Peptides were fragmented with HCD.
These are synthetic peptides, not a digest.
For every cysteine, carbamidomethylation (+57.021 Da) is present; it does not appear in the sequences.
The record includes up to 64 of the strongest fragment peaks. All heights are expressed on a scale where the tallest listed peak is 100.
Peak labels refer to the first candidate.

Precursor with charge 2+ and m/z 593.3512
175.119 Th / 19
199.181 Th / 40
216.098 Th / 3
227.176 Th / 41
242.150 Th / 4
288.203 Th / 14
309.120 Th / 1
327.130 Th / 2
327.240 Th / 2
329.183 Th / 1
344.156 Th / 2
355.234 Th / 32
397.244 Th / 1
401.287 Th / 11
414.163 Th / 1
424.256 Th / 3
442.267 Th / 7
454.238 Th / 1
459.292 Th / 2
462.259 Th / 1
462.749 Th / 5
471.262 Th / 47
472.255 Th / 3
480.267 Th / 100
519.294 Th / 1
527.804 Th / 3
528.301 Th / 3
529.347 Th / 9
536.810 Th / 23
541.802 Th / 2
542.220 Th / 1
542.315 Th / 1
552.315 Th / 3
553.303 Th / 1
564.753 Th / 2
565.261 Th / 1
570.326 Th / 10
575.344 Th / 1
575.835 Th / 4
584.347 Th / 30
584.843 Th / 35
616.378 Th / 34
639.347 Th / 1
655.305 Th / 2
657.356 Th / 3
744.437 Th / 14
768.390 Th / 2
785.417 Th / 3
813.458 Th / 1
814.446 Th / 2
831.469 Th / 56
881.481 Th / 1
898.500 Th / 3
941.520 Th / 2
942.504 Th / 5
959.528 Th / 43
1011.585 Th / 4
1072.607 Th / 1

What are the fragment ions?
175.119	y1
199.181	a2
216.098	int. QS
227.176	b2
242.150	int. LQ
288.203	y2
327.240	a3
329.183	int. LQS
344.156	int. QSQ
355.234	b3
401.287	y3
424.256	b4-H2O
442.267	b4
471.262	y8-H2O^2+
480.267	y8^2+
527.804	y9-H2O^2+
528.301	y9-NH3^2+
529.347	y4
536.810	y9^2+
552.315	b5-H2O
553.303	b5-NH3
570.326	b5
584.347	precursor-H2O^2+
584.843	precursor-NH3^2+
616.378	y5
639.347	b6-H2O
657.356	b6
744.437	y6
768.390	b7-NH3
785.417	b7
813.458	y7-H2O
814.446	y7-NH3
831.469	y7
881.481	b8-NH3
898.500	b8
941.520	y8-H2O
942.504	y8-NH3
959.528	y8
1011.585	b9
1072.607	y9

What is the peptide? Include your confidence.
LLQSQSQLLR
Confidence in the match: 0.99

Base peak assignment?
The peak at m/z 480.267 belongs to y8^2+, i.e. the last 8 residues (QSQSQLLR), charge 2+.

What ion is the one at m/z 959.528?
m/z 959.528 is identified as y8, representing the last 8 residues (QSQSQLLR), charge 1+.